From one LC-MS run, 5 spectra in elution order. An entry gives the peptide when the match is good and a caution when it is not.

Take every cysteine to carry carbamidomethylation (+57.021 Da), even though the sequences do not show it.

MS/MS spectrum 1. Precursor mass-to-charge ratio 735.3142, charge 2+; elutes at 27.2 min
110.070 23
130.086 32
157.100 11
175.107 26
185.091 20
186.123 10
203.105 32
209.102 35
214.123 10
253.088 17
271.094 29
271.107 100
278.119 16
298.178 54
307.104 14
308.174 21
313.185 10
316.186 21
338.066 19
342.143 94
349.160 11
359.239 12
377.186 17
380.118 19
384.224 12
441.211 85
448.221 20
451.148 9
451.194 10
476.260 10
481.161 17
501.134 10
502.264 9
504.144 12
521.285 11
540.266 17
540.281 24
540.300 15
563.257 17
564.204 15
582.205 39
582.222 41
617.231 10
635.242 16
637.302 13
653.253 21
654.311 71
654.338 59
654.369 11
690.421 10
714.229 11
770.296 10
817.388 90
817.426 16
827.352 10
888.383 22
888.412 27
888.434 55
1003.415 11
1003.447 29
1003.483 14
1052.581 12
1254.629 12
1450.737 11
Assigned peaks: no assignments
Proposed sequence: unknown

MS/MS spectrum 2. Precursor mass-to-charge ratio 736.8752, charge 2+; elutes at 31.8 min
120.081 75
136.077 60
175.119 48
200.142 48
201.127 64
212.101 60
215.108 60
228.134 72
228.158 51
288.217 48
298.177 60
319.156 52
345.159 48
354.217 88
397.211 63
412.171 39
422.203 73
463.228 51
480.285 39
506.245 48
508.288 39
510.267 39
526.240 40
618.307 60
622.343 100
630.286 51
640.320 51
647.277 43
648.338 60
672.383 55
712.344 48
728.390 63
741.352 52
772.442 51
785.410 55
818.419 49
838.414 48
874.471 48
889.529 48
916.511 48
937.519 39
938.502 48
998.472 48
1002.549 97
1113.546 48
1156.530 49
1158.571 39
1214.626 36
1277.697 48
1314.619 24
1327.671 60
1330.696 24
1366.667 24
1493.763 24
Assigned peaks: no assignments
Proposed sequence: no reliable match

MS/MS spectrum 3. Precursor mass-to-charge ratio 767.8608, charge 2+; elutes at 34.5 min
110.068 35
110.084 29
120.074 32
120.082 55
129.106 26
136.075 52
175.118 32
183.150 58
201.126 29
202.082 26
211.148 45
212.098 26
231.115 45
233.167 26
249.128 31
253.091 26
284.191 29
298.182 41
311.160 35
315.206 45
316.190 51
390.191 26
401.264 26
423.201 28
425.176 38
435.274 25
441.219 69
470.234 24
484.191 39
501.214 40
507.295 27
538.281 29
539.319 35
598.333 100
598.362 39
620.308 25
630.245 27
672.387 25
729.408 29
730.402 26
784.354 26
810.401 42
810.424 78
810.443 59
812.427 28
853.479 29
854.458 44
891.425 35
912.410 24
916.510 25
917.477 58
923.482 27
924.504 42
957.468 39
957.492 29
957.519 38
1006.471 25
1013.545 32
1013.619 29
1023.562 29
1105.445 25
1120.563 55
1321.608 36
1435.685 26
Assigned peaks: immonium F (120.082) | immonium Y (136.075) | y1 (175.118) | y3 (435.274) | y7-H2O++ (470.234) | y4 (598.333) | y6 (810.424) | y7 (957.492) | y8 (1120.563) | y10 (1321.608) | y11 (1435.685)
Proposed sequence: VNSNYFPDYFIR (confidence 0.90)
Monoisotopic mass: 1533.7252 Da
Protein match: Crystaline entomocidal protoxin (A0A344V5D5)
Location: 412-423

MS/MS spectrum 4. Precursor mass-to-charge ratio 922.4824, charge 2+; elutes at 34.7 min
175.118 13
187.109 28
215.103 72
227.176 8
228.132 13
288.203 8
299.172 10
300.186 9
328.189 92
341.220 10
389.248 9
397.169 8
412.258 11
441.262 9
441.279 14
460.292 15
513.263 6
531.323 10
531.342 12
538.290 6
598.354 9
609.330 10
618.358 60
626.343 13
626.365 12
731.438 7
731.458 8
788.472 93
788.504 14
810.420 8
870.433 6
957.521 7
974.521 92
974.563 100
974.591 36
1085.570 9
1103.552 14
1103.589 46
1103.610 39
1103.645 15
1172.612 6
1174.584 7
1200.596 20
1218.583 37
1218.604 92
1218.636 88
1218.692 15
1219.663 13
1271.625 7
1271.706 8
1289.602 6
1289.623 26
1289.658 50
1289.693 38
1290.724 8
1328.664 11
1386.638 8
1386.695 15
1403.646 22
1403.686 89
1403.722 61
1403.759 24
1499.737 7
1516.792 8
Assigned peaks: y1 (175.118) | a2 (187.109) | b2 (215.103) | internal IL (227.176) | y2 (288.203) | internal LNA (299.172) | a3 (300.186) | b3 (328.189) | internal ILN (341.220) | y3 (389.248) | internal ILNA (412.258) | b4 (441.279) | y4 (460.292) | y5 (531.323) | b5-NH3 (538.290) | a6 (598.354) | b6-NH3 (609.330) | y6 (618.358) | b6 (626.343) | y7 (731.438) | y8 (788.472) | b8 (870.433) | y9-NH3 (957.521) | y10-H2O (1085.570) | y10 (1103.589) | y11-H2O (1200.596) | y11 (1218.604) | y12-H2O (1271.625) | y12 (1289.658) | y13-NH3 (1386.638) | y13 (1403.686) | y14-NH3 (1499.737) | y14 (1516.792)
Proposed sequence: DVILNADEWGISAATLR (confidence 0.99)
Monoisotopic mass: 1842.9476 Da

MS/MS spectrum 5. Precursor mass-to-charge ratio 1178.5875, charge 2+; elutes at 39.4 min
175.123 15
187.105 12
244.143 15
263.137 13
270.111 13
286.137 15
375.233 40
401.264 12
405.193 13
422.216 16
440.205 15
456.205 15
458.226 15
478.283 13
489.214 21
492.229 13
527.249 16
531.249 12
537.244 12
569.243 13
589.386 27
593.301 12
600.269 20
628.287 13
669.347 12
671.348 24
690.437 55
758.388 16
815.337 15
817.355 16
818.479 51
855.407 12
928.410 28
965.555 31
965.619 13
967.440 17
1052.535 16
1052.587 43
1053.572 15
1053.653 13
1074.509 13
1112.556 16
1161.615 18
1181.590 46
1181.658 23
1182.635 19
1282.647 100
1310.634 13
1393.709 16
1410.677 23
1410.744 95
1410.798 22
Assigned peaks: b3 (286.137) | y3 (375.233) | b5-H2O (440.205) | b5 (458.226) | internal STNW (489.214) | b6-H2O (527.249) | b7-H2O (628.287) | y7 (818.479) | b9-H2O (928.410) | y8 (965.555) | y9 (1052.587) | y11 (1282.647) | y12-NH3 (1393.709) | y12 (1410.744)
Proposed sequence: EGVATSTNWQTESFQTTLSLR (confidence 0.90)
Monoisotopic mass: 2355.1343 Da

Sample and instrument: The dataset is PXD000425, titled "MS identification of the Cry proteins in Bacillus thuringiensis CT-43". The sample material stems from Bacillus thuringiensis. Protein digestion was performed with trypsin.